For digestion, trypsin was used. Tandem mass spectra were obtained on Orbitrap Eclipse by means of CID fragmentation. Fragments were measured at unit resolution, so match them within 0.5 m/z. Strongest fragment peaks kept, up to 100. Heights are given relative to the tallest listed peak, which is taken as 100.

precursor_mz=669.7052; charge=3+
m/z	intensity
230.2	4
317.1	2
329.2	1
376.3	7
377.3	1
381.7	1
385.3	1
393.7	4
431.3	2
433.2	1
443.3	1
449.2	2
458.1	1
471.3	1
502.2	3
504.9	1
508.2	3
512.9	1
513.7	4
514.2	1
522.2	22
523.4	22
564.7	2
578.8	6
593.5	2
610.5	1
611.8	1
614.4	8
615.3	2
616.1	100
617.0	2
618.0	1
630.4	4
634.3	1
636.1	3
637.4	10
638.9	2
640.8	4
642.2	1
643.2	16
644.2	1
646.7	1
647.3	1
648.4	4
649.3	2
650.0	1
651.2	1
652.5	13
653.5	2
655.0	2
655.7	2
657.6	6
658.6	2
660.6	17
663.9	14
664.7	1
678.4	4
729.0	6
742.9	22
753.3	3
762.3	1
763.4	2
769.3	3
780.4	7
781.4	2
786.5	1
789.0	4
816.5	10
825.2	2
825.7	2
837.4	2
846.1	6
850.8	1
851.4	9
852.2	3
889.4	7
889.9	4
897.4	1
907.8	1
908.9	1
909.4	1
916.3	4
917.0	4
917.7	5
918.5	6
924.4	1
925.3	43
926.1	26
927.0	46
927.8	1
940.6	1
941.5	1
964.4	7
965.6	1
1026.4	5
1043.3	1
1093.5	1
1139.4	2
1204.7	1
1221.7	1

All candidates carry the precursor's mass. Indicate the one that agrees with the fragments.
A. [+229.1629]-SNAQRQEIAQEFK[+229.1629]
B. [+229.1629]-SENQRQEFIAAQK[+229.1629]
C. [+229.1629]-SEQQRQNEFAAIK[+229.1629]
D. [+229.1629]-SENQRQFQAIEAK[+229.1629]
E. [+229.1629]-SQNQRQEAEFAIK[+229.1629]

Choose A, [+229.1629]-SNAQRQEIAQEFK[+229.1629].

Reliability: 99%
Fragment annotation: 376.3: y1 | 523.4: y2 | 652.5: y3 | 780.4: y4 | 851.4: y5 | 964.4: y6 | 789.0: y11++ | 846.1: y12++ | 502.2: b3 | 630.4: b4 | 393.7: b5++ | 522.2: b7++ | 578.8: b8++ | 614.4: b9++ | 678.4: b10++ | 742.9: b11++ | 816.5: b12++ | 763.4: y4-NH3 | 769.3: b5-NH3 | 663.9: prec-H2O+++ | 377.3: y1 isotope | 653.5: y3 isotope | 781.4: y4 isotope | 852.2: y5 isotope | 965.6: y6 isotope